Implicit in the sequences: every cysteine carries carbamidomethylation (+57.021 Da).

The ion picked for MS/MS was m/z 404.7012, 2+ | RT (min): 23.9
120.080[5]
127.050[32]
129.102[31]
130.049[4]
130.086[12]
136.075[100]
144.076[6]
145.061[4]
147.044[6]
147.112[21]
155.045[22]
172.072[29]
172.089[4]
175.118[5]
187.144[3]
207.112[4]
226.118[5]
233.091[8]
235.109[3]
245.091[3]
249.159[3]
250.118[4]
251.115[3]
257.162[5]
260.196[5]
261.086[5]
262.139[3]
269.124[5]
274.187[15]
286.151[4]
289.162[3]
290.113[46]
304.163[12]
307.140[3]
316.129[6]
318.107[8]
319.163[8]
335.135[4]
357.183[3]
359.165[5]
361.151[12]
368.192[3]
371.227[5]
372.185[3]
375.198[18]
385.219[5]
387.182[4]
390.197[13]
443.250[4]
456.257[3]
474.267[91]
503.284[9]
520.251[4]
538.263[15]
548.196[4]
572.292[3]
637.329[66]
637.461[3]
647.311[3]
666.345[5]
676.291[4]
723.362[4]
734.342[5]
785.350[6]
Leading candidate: GNYAERV
Confidence in the match: favoured, 65%
Other candidates: none
Observed mass: 807.388 Da
Marked peaks: immonium Y (136.075), a2 (144.076), b2-NH3 (155.045), b2 (172.072), internal-YA-CO (207.112), internal-YA (235.109), y2-NH3 (257.162), y2 (274.187), internal-ER (286.151), a3 (307.140), b3-NH3 (318.107), b3 (335.135), y3-H2O (385.219), y4-H2O (456.257), y4 (474.267), internal-YAER (520.251), y5 (637.329), y6-NH3 (734.342)

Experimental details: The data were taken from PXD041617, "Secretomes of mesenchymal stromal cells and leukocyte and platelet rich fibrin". The origin of the sample is Homo sapiens. The sample: material: L-PRF conditioned medium; extract: conditioned medium, 3 kDa ultrafiltration. For digestion, trypsin was used. Note that the data were acquired on LTQ Orbitrap Elite with HCD fragmentation.